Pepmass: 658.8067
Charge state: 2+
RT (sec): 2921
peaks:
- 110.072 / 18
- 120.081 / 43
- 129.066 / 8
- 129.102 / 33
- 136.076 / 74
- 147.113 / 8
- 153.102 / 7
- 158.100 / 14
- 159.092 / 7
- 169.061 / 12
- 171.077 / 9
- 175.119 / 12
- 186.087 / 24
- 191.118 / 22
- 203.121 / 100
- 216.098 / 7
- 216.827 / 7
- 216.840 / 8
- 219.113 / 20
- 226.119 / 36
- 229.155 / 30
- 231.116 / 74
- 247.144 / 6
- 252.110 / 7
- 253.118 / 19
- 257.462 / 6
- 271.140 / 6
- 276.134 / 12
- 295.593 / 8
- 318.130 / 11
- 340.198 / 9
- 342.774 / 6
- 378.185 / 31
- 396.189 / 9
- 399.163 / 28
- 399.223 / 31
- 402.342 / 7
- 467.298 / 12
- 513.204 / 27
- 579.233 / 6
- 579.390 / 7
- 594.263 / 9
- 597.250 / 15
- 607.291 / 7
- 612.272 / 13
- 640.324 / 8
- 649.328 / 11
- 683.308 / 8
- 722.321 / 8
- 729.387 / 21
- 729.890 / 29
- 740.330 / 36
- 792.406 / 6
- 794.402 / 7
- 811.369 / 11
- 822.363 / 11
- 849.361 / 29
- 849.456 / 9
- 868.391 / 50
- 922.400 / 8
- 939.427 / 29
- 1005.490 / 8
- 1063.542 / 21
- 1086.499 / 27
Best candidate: MVFAGAGAVNHDQ
Assignment confidence: high, 99%
Alternative assignments: n/a
Modifications: none | Matched intensity: 51% | Bonds covered: 9 of 12 | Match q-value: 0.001 | Precursor neutral mass: 1315.599 Da | Termini: one end was not made by the enzyme | Residues whose order the peaks leave open: M1-V2, H11-Q13
Annotated peaks: 399.163 [y3]; 513.204 [y4]; 612.272 [y5]; 683.308 [y6]; 740.330 [y7]; 811.369 [y8]; 868.391 [y9]; 939.427 [y10]; 1086.499 [y11]; 231.116 [b2]; 378.185 [b3]; 129.066 [y1-H2O]; 594.263 [y5-H2O]; 722.321 [y7-H2O]; 922.400 [y10-NH3]; 203.121 [a2]; 186.087 [internal-GAG]; 191.118 [internal-FA-CO]; 219.113 [internal-FA]; 247.144 [internal-VF]; 252.110 [internal-NH]; 276.134 [internal-FAG]; 110.072 [immonium H]; 120.081 [immonium F]

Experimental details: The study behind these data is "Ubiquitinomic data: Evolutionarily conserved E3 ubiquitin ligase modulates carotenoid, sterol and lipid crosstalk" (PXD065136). The sample was obtained from Phaffia rhodozyma. The sample: strain: CBS 6938; genotype: wild type; material: cells; time: 12 h culture; extract: K-ε-GG ubiquitin remnant peptide enrichment. Digestion was done with trypsin. Acquisition: HCD on Q Exactive HF-X.